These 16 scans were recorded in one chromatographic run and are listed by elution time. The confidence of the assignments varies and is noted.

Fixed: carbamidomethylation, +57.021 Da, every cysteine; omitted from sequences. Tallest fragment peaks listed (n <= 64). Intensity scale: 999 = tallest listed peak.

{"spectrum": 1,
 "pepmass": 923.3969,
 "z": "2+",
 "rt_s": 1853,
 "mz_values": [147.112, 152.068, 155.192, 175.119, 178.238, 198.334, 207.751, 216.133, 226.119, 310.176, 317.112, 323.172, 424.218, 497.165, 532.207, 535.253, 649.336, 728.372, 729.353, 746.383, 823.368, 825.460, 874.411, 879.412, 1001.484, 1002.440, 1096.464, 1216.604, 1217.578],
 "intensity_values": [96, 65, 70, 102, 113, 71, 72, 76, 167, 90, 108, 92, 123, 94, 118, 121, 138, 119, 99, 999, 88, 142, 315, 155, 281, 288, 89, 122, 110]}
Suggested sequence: GSSDNASKWS[Phospho]PPQNYK
Conf.: fairly confident
Chemical formula: C76H113N22O30P; Calculated mass: 1844.7731 Da; Protein: Abscission/NoCut checkpoint regulator (Zfyve19, Q9DAZ9); Position in protein: 60-75
Annotated peaks:
mz,ion
147.112,y1
216.133,int. SK
226.119,int. PQ
310.176,y2
323.172,int. PPQ
424.218,y3
532.207,b6
535.253,y4-NH3
649.336,y5
729.353,y6-NH3
746.383,y6
874.411,precursor-H3PO4++
1001.484,y8-H3PO4
1002.440,b10-H3PO4
1216.604,y10-H3PO4

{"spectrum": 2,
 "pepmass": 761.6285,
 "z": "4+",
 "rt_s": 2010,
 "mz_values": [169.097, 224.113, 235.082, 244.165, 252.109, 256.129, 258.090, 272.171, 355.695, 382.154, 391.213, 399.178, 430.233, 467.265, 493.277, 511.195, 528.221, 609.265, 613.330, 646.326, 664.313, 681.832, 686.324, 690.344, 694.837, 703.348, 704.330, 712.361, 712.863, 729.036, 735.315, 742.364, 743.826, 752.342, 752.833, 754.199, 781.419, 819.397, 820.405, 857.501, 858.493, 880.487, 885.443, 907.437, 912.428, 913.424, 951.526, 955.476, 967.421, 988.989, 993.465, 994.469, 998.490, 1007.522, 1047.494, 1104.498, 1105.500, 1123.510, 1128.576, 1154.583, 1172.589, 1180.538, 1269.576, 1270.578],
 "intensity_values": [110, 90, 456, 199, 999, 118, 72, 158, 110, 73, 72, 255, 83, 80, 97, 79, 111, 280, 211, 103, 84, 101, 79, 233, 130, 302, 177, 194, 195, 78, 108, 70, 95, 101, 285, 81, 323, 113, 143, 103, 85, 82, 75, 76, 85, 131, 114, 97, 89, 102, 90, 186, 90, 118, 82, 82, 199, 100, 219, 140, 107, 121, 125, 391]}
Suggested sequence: KAEAAAAPAVAPGPAQPGHVSPTPATTS[Phospho]PGEK
Conf.: tentative
Runners-up: KAEAAAAPAVAPGPAQPGHVS[Phospho]PTPATTSPGEK [doubtful]; KAEAAAAPAVAPGPAQPGHVSPTPATT[Phospho]SPGEK [doubtful]; KAEAAAAPAVAPGPAQPGHVSPTPAT[Phospho]TSPGEK [doubtful]
The doubt is over which residue is modified.
Protein: Numb-like protein (Numbl, O08919); Position in protein: 243-274
Annotated peaks, assuming the first:
mz,ion
355.695,b8++
391.213,b9++
430.233,y4
467.265,b11-H2O++
613.330,b7
781.419,b9
880.487,b10
912.428,y18-H2O++
951.526,b11
967.421,y9

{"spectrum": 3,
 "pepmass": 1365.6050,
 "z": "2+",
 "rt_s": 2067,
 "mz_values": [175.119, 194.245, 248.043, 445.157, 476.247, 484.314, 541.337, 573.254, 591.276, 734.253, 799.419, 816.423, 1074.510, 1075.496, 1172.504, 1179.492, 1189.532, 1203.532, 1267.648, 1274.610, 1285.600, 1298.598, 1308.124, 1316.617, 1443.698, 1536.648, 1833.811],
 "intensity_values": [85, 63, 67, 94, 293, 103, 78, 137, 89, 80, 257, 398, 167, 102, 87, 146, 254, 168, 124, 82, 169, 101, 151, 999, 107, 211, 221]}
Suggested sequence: LLKEGEEPTVYS[Phospho]DDEEPKDETAR
Conf.: fairly confident
Chemical formula: C112H177N28O49P; Calculated mass: 2729.1957 Da; Protein: Membrane-associated progesterone receptor component 1 (Pgrmc1, O55022); Position in protein: 170-192
Annotated peaks:
mz,ion
175.119,y1
445.157,int. EGEE
476.247,y4
484.314,b4
541.337,b5
591.276,y5
799.419,b7
816.423,y7
1074.510,y9
1172.504,y10-NH3
1189.532,y10
1203.532,y21-H3PO4++
1316.617,precursor-H3PO4++
1443.698,b13-H3PO4
1536.648,y13-H3PO4
1833.811,y16-H3PO4

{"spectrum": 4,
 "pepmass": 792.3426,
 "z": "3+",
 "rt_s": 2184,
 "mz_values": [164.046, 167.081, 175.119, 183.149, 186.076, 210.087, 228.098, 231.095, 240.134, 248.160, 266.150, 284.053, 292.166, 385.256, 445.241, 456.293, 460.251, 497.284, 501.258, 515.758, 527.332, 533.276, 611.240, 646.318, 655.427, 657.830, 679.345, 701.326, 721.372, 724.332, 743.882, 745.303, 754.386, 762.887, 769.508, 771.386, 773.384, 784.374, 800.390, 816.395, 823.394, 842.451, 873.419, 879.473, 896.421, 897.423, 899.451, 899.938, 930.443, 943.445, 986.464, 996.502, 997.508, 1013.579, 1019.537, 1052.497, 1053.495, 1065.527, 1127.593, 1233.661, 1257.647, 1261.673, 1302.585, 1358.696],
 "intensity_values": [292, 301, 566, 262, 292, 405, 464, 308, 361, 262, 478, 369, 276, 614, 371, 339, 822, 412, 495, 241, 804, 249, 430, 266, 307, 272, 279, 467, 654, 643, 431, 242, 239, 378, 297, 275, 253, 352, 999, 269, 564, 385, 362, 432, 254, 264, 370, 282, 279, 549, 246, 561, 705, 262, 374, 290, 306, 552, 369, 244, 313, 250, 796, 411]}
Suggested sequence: GSTESCNT[Phospho]TTEDEDLKAAPLR
Conf.: doubtful
Runners-up: GSTESCNTT[Phospho]TEDEDLKAAPLR [doubtful]; GSTES[Phospho]CNTTTEDEDLKAAPLR [doubtful]; GS[Phospho]TESCNTTTEDEDLKAAPLR [doubtful]
The doubt is over which residue is modified.
Annotated peaks, assuming the first:
mz,ion
175.119,y1
228.098,b3-H2O
385.256,y3
456.293,y4
527.332,y5
655.427,y6
679.345,y12++
721.372,y13-NH3++
771.386,y14-H3PO4++
1127.593,y10

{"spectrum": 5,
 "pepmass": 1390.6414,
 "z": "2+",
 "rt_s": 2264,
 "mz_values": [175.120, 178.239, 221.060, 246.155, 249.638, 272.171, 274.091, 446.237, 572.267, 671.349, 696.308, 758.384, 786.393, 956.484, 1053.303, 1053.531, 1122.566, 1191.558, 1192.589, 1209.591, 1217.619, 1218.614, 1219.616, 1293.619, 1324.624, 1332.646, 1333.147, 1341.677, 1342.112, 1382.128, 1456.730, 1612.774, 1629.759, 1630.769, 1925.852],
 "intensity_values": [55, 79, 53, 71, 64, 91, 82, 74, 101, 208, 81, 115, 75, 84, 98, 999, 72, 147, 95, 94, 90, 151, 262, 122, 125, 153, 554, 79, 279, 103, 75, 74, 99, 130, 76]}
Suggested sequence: KQAEDTISNASSQLSS[Phospho]PPTSPQSSPR
Conf.: fairly confident
Chemical formula: C110H183N34O48P; Calculated mass: 2779.2662 Da; Protein: Rap guanine nucleotide exchange factor 2 (Rapgef2, Q8CHG7); Position in protein: 1100-1125
Annotated peaks:
mz,ion
175.120,y1
272.171,y2
446.237,y4
572.267,b5
671.349,y6
758.384,y7
786.393,b7
956.484,y9
1053.531,y10
1122.566,y11-H3PO4
1209.591,y12-H3PO4
1341.677,precursor-H3PO4++
1382.128,precursor-NH3++
1629.759,b16-H3PO4
1630.769,b16-H3PO4 isotope

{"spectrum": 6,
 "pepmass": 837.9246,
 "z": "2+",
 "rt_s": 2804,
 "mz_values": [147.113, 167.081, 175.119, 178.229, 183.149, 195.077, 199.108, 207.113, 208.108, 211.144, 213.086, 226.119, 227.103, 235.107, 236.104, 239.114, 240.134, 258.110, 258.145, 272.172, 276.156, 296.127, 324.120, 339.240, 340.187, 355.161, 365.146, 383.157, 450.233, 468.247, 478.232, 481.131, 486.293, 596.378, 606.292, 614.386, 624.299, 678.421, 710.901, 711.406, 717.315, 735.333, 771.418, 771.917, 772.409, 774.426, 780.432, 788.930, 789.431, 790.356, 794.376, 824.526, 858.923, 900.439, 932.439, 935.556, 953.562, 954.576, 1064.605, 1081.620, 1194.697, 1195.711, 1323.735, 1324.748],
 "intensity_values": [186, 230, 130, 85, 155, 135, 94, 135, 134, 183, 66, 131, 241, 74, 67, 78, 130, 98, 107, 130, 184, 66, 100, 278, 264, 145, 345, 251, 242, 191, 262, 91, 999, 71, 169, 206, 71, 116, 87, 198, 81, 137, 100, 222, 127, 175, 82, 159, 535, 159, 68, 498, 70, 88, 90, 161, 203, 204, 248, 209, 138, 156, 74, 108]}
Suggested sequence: SS[Phospho]PEIQEPIKPLEK
Conf.: leaning
Runners-up: S[Phospho]SPEIQEPIKPLEK [doubtful]
The doubt is over which residue is modified.
Protein: RAB11-binding protein RELCH (Relch, Q148V7); Position in protein: 243-256
Annotated peaks, assuming the first:
mz,ion
147.113,y1
258.145,y2-H2O
276.156,y2
339.240,int. PIK
340.187,int. PEI
355.161,int. QEP
383.157,b4-H3PO4
468.247,int. PEIQ
481.131,b4
486.293,y4
596.378,y5-H2O
614.386,y5
624.299,b6-H3PO4
678.421,int. PIKPLE
710.901,y12++
788.930,precursor-H3PO4++
824.526,y7
935.556,y8-H2O
953.562,y8
1064.605,y9-NH3
1081.620,y9
1194.697,y10
1195.711,y10 isotope
1323.735,y11
1324.748,y11 isotope

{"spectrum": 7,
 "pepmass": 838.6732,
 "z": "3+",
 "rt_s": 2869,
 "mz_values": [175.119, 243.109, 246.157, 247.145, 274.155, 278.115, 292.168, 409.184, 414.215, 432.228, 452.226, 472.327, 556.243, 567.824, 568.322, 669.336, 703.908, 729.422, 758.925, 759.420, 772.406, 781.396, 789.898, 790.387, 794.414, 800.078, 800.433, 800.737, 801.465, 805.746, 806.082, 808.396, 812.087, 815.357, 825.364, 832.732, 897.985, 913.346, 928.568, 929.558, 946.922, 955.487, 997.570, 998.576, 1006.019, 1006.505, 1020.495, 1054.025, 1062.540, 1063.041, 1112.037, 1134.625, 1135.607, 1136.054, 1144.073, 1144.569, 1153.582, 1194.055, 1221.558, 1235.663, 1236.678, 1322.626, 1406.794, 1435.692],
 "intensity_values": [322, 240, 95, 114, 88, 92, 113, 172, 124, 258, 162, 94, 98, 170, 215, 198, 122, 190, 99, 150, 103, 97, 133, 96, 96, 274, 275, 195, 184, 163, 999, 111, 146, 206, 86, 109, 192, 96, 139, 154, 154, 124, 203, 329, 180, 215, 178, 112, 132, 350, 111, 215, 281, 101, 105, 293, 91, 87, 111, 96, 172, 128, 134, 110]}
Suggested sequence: DGVHFLPHASSSAQS[Phospho]PCGS[Phospho]PGMK
Conf.: leaning
Annotated peaks:
mz,ion
409.184,b4
414.215,y4-H2O
432.228,y4
452.226,b8++
669.336,b6
815.357,y8-H3PO4

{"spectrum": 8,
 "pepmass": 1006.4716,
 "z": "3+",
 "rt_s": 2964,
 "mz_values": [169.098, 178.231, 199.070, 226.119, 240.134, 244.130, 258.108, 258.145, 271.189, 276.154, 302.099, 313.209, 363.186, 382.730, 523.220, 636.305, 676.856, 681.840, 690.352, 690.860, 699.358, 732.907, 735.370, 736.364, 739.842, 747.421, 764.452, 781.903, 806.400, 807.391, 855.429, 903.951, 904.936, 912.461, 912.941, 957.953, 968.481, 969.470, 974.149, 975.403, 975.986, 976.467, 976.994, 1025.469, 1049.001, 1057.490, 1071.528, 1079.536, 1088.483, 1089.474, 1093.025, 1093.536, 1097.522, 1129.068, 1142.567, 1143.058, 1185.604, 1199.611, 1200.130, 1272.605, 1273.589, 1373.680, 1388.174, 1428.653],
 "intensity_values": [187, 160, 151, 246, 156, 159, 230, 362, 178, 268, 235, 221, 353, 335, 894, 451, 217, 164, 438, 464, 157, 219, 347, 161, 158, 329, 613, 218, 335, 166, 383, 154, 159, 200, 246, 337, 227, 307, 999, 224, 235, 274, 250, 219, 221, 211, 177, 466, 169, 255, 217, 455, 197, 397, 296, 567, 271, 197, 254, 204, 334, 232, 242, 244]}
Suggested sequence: RRPVSVS[Phospho]PSSSQEISENQYAVICSEK
Conf.: leaning
Runners-up: RRPVS[Phospho]VSPSSSQEISENQYAVICSEK [doubtful]
The doubt is over which residue is modified.
Protein: Syntaxin-binding protein 5 (Stxbp5, Q8K400); Position in protein: 897-922
Annotated peaks, assuming the first:
mz,ion
258.145,y2-H2O
276.154,y2
313.209,b2
363.186,y3
382.730,b7-H3PO4++
523.220,y4
636.305,y5
690.352,b13-H3PO4++
690.860,b13-H3PO4++ isotope
735.370,y6
764.452,b7-H3PO4
806.400,y7
969.470,y8
975.986,b18-H3PO4++
1079.536,y9-H2O
1093.025,b20-H3PO4++
1093.536,b20-H3PO4++ isotope
1097.522,y9
1142.567,b21-H3PO4++

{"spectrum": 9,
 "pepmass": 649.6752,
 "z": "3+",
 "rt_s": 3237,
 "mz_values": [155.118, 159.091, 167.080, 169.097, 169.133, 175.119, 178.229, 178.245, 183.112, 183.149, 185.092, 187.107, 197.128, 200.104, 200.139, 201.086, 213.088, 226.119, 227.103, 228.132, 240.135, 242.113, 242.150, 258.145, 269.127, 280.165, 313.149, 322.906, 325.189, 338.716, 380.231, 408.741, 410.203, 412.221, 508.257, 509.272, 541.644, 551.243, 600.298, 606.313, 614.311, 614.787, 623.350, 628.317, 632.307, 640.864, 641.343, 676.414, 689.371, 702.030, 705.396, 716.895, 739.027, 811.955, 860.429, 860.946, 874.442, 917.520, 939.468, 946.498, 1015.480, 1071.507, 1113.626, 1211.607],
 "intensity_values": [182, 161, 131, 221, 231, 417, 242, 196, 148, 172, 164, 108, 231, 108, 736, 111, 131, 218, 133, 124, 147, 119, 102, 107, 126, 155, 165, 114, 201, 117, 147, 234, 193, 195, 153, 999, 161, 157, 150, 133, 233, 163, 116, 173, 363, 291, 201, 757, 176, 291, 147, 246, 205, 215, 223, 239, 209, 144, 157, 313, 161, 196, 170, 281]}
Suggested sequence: NLPPSGAVPVTGT[Phospho]PPHVVK
Conf.: fairly confident
Chemical formula: C85H140N23O27P; Calculated mass: 1946.0027 Da; Protein: Ras GTPase-activating protein-binding protein 1 (G3bp1, P97855); Position in protein: 256-274
Annotated peaks:
mz,ion
200.139,a2
228.132,b2
240.135,int. VTG-H2O
242.113,int. PSG
258.145,int. VTG
313.149,int. PSGA
325.189,b3
338.716,y6++
380.231,y7-H3PO4++
408.741,y8-H3PO4++
410.203,int. PPSGA
412.221,int. PSGAV
508.257,y9++
509.272,b5
606.313,y11++
676.414,y6
860.429,y17++
917.520,y9-H3PO4
1015.480,y9
1113.626,y11-H3PO4
1211.607,y11

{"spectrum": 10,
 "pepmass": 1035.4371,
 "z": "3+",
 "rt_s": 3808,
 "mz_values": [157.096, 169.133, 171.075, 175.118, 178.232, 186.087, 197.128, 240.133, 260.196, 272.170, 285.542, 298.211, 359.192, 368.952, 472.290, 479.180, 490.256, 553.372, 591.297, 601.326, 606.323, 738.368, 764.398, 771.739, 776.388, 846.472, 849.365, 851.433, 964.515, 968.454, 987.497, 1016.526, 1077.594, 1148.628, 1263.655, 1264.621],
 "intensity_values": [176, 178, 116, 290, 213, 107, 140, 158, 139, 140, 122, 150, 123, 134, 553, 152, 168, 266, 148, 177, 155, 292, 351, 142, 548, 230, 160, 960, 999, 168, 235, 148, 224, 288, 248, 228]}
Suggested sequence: no reliable match

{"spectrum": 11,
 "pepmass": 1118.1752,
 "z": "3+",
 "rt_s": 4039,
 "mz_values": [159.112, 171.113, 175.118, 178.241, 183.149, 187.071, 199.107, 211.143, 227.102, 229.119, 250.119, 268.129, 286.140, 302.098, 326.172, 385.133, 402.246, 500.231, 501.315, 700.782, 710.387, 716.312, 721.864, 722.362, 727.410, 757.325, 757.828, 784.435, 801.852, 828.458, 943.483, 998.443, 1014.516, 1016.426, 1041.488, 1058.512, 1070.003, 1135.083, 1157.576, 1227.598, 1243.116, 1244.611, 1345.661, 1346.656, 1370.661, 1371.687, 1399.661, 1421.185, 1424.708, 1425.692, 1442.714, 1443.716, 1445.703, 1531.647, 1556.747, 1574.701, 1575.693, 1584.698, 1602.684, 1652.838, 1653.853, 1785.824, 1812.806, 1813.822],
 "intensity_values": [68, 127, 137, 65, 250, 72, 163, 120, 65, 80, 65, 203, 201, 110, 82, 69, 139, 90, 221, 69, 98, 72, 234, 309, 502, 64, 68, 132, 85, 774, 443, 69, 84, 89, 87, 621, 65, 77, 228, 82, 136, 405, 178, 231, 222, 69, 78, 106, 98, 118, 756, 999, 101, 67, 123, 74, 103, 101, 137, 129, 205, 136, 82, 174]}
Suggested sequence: LDGETAS[Phospho]DSESRAETAPLPTSVDDTPEVLNR
Conf.: doubtful
Runners-up: LDGETASDS[Phospho]ESRAETAPLPTSVDDTPEVLNR [doubtful]; LDGET[Phospho]ASDSESRAETAPLPTSVDDTPEVLNR [doubtful]; LDGETASDSES[Phospho]RAETAPLPTSVDDTPEVLNR [doubtful]
The doubt is over which residue is modified.
Protein: Phosphatidate cytidylyltransferase 2 (Cds2, Q99L43); Position in protein: 26-56
Annotated peaks, assuming the first:
mz,ion
171.113,int. PT-CO
175.118,y1
183.149,int. PL-CO
187.071,int. GE
199.107,int. PT
211.143,int. PL
227.102,int. PE
229.119,b2
268.129,b3-H2O
286.140,b3
302.098,int. DGE
326.172,int. PEV
402.246,y3
501.315,y4
710.387,y6-NH3
721.864,y13++
722.362,y13++ isotope
727.410,y6
801.852,b16-H3PO4++
828.458,y7
943.483,y8
1041.488,y9-NH3
1058.512,y9
1157.576,y10
1244.611,y11
1345.661,y12
1346.656,y12 isotope
1424.708,y13-H2O
1425.692,y13-NH3
1442.714,y13
1443.716,y13 isotope
1531.647,b15-H3PO4
1602.684,b16-H3PO4
1652.838,y15
1653.853,y15 isotope

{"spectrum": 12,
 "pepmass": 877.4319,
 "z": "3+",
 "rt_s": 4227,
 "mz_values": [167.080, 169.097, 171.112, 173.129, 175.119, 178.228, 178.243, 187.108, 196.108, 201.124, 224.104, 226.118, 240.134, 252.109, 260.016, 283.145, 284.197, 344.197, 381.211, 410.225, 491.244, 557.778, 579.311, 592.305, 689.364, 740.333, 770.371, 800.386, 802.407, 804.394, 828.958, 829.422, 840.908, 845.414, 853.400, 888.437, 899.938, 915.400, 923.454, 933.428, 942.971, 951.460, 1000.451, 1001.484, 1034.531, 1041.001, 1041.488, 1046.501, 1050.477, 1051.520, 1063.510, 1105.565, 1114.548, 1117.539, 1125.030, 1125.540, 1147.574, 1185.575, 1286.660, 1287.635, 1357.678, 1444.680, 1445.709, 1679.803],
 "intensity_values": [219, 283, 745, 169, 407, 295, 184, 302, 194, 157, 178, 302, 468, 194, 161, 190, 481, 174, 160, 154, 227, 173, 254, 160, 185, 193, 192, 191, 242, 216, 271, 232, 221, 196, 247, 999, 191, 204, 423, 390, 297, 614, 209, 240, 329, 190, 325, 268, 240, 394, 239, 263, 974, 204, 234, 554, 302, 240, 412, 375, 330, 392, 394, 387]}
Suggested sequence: AVLFTVGS[Phospho]PPHSATAPTCTHMVLR
Conf.: fairly confident
Chemical formula: C112H181N32O35PS2; Calculated mass: 2629.2546 Da; Protein: Serine/threonine-protein kinase ULK2 (Ulk2, Q9QY01); Position in protein: 723-746
Annotated peaks:
mz,ion
171.112,b2
175.119,y1
284.197,b3
557.778,y9++
888.437,y16++
951.460,y18-H3PO4++
1000.451,y18++
1051.520,y20-H3PO4++
1114.548,y9
1125.030,y21-H3PO4++
1125.540,y21-H3PO4++ isotope
1185.575,y10
1357.678,y12
1444.680,y13

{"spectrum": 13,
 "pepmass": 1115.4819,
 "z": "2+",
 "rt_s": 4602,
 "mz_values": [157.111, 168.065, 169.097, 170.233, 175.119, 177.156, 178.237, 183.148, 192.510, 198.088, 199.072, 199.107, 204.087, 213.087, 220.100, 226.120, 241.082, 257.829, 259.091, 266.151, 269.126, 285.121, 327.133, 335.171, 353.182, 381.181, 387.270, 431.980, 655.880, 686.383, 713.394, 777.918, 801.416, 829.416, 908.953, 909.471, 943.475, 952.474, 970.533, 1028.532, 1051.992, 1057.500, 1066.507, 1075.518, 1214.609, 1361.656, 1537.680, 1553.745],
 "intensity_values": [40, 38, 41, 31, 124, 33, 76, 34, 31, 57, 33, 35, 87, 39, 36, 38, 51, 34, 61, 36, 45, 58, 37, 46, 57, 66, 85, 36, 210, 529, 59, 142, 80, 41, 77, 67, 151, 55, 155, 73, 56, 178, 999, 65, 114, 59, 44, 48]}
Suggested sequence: QSS[Phospho]IEEDFGEQVDPSDVIR
Conf.: leaning
Runners-up: QS[Phospho]SIEEDFGEQVDPSDVIR [doubtful]
The doubt is over which residue is modified.
Protein: RIMS-binding protein 2 (Rimbp2, A0A571BDA2); Position in protein: 946-964
Annotated peaks, assuming the first:
mz,ion
175.119,y1
198.088,b2-H2O
199.072,b2-NH3
213.087,int. DP
241.082,int. EE-H2O
259.091,int. EE
285.121,b3-H3PO4
387.270,y3
686.383,y6
801.416,y7
1028.532,y9
1066.507,precursor-H3PO4++
1214.609,y11
1361.656,y12

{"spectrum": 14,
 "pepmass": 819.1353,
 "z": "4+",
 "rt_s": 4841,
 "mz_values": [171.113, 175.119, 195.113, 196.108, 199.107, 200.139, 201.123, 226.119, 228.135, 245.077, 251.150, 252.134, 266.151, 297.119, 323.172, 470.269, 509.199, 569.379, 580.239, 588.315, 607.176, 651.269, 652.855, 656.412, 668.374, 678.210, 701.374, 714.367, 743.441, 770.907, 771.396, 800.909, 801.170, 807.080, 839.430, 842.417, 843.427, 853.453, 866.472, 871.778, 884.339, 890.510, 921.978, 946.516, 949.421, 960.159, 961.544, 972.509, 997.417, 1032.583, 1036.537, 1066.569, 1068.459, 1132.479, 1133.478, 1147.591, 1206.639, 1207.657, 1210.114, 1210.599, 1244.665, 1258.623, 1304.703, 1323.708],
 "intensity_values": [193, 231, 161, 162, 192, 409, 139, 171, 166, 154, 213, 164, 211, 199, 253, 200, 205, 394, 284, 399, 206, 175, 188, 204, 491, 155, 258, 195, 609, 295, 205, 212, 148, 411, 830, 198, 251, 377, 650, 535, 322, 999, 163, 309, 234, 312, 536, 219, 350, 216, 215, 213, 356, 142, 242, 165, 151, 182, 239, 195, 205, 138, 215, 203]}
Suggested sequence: S[Phospho]PGAFDMSGVGGSLAESVGSPPPAATPTPTPPTR
Conf.: tentative
Runners-up: SPGAFDMSGVGGSLAESVGS[Phospho]PPPAATPTPTPPTR [doubtful]
The doubt is over which residue is modified.
Annotated peaks, assuming the first:
mz,ion
175.119,y1
470.269,y4
668.374,y6
866.472,y8
921.978,y19-NH3++
1132.479,b13-H3PO4
1206.639,y12

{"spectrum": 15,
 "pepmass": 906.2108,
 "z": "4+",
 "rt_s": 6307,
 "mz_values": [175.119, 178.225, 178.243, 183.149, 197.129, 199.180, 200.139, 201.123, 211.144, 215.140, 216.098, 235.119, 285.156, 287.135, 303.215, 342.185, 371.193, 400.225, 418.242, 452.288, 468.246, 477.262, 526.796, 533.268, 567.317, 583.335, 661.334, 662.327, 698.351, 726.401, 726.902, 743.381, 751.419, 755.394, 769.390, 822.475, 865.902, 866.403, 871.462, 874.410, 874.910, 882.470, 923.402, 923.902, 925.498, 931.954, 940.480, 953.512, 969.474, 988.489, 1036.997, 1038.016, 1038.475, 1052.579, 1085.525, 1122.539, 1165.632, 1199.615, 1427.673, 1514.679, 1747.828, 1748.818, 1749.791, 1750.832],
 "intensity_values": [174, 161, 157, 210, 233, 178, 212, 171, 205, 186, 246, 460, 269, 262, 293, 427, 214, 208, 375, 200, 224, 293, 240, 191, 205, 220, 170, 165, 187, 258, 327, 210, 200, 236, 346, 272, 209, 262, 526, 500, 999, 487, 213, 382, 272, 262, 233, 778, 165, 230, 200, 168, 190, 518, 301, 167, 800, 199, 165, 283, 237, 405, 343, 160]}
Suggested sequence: MPIIQDALAVLTNAVIIPHSGWENS[Phospho]PLQDDRK
Conf.: fairly confident
Chemical formula: C157H254N43O51PS; Calculated mass: 3620.8062 Da; Protein: Catenin delta-2 (Ctnnd2, O35927); Position in protein: 669-700
Annotated peaks:
mz,ion
285.156,int. NAV
287.135,int. TNA
303.215,y2
342.185,b3
371.193,int. DALA
400.225,y3-H2O
418.242,y3
452.288,int. PIIQ
533.268,y4
583.335,b5
661.334,y5
698.351,b6
769.390,b7
871.462,y7
874.410,y15-H3PO4++
874.910,y15-H3PO4++ isotope
882.470,b8
923.402,y15++
923.902,y15++ isotope
940.480,y8-H3PO4
953.512,b9
1038.475,y8
1052.579,b10
1747.828,y15-H3PO4
1748.818,y15-H3PO4 isotope
Apparently also in the isolation window: ADQELMTYSHDNIICGITSVSFSK [z=3] - y4 468.246, y5 567.317, y7 755.394, y9 925.498, y10 1085.525

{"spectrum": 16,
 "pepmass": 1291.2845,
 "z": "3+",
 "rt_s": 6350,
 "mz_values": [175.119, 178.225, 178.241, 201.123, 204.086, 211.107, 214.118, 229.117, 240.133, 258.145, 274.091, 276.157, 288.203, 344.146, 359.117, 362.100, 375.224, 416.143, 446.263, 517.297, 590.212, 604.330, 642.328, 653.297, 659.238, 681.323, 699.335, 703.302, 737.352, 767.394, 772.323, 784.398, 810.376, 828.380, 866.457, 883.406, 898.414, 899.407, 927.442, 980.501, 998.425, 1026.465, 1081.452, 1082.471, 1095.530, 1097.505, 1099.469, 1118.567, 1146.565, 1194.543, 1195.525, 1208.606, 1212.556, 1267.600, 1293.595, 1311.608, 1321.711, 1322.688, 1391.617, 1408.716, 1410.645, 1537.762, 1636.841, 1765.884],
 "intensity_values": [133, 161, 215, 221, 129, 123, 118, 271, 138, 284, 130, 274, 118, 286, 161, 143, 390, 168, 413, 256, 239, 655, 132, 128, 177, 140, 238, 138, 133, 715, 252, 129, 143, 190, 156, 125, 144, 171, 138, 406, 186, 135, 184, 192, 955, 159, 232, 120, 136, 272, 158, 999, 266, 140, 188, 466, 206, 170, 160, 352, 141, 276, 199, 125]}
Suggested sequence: LDDMDLS[Phospho]PETLVGGENGALVEVESLLDNVYSAAVEK
Conf.: leaning
Runners-up: LDDMDLSPET[Phospho]LVGGENGALVEVESLLDNVYSAAVEK [doubtful]
The doubt is over which residue is modified.
Protein: Neurobeachin (Nbea, Q9EPN1); Position in protein: 1061-1096
Annotated peaks, assuming the first:
mz,ion
201.123,a2
211.107,b2-H2O
214.118,int. NV
229.117,b2
258.145,y2-H2O
276.157,y2
344.146,b3
362.100,int. DDM
375.224,y3
446.263,y4
517.297,y5
590.212,b5
604.330,y6
703.302,b6
767.394,y7
772.323,b7-H3PO4
866.457,y8
980.501,y9
998.425,b9-H3PO4
1095.530,y10
1099.469,b10-H3PO4
1208.606,y11
1212.556,b11-H3PO4
1311.608,b12-H3PO4
1321.711,y12
1408.716,y13
1537.762,y14
1636.841,y15
1765.884,y16

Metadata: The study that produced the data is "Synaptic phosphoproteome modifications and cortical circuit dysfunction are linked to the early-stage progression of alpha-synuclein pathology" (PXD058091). organism=Mus musculus. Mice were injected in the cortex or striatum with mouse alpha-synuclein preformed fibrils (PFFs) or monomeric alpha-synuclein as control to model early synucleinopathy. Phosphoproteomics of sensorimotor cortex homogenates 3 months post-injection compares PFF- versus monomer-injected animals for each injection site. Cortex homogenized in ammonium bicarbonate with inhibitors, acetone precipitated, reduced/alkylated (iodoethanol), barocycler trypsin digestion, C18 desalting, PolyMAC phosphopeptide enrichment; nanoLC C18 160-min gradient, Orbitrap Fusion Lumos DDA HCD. The sample: strain: C57; material: sensorimotor cortex homogenate; treatment: monomeric alpha-synuclein (control); time: 3 months post-injection; extract: phosphopeptide enrichment (PolyMAC). Protease: trypsin. Setup: Orbitrap Fusion Lumos, HCD.